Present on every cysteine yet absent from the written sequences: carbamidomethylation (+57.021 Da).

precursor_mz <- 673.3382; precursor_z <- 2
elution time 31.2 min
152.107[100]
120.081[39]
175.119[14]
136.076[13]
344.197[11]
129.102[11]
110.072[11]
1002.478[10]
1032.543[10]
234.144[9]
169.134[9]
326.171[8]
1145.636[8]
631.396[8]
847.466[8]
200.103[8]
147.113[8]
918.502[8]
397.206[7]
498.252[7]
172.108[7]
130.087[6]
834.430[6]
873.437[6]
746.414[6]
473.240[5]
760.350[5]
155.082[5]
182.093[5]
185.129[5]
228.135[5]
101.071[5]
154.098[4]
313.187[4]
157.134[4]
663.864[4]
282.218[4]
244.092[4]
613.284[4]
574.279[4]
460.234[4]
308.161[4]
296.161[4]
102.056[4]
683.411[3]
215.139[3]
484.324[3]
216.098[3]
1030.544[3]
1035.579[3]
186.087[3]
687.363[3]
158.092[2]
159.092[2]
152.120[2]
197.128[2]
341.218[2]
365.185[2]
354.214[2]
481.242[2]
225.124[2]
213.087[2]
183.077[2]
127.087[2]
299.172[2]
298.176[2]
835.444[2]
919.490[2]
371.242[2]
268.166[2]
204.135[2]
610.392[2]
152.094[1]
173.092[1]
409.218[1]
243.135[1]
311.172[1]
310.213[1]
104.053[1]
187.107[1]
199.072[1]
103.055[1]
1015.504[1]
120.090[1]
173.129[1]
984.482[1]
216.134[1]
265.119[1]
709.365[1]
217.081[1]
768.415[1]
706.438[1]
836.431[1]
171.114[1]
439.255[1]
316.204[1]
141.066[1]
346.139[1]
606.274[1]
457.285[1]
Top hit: FK[+68.0262]ELFDTYSK
Probability: 99%
Chemical formula: C65H92N12O19; Monoisotopic mass: 1344.6602 Da; Mass error: +1.2 ppm; Stretches of unproven order: F1-K2
Identified fragments:
immonium E	102.056
immonium F	120.081
y1-H2O	129.102
y1-NH3	130.087
immonium Y	136.076
y1	147.113
y2-H2O	216.134
y2	234.144
a2	316.204
b2	344.197
y3	397.206
internal K[+68.0262]EL	439.255
b3	473.240
y4	498.252
y5	613.284
y6	760.350
y7	873.437
y8	1002.478

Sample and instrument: The sample originates from Escherichia coli. Recorded for this sample: material: whole-cell protein; genotype: wild type; extract: crotonyl-lysine peptide enrichment. Proteolytic enzyme: trypsin. The fragmentation method was HCD, and the measurements were made on Q Exactive.